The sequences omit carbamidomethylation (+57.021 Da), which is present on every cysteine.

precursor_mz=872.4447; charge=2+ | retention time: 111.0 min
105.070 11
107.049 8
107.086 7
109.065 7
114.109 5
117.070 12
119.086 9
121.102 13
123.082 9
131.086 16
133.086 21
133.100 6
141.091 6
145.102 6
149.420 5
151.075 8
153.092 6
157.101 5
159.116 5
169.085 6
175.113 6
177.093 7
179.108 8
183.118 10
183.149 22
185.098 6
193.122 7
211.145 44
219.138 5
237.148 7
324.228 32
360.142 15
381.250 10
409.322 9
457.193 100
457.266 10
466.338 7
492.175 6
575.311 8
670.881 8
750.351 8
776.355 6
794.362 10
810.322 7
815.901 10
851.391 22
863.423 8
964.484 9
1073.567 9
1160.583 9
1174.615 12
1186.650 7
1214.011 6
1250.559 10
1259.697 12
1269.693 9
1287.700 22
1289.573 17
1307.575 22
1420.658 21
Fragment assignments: a(2) at 183.149; b(2) at 211.145; b(3) at 324.228; y(3) at 360.142; int(PLLG) at 381.250; y(4) at 457.193; y(7) at 810.322; y(15)++ at 815.901; precursor-H2O++ at 863.423; b(11) at 1186.650; y(11) at 1250.559; a(12) at 1259.697; b(12)-H2O at 1269.693; b(12) at 1287.700; y(12)-H2O at 1289.573; y(12) at 1307.575; y(13) at 1420.658
Ranked matches:
* IPLLGPTLEDHTPPED (0.99)
Modifications: none | Monoisotopic mass: 1742.8727 Da | Precursor error: +1.2 ppm | Share of listed intensity explained: 50% | Cleavages seen: 9 of 15 | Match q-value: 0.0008 | Protein match: Cytochrome b-c1 complex subunit 10, mitochondrial (QCR10, P37299) | Observed mass: 1742.875 Da | Peptide ends: one end was not made by the enzyme | Order not fixed by the main ion series: P6-E9, D10-H11, P14-D16

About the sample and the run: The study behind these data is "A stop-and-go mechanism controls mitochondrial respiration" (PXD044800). Organism: Saccharomyces cerevisiae. The sample: material: mitochondria. Cleaved with trypsin. Source instrument: Orbitrap Exploris 480.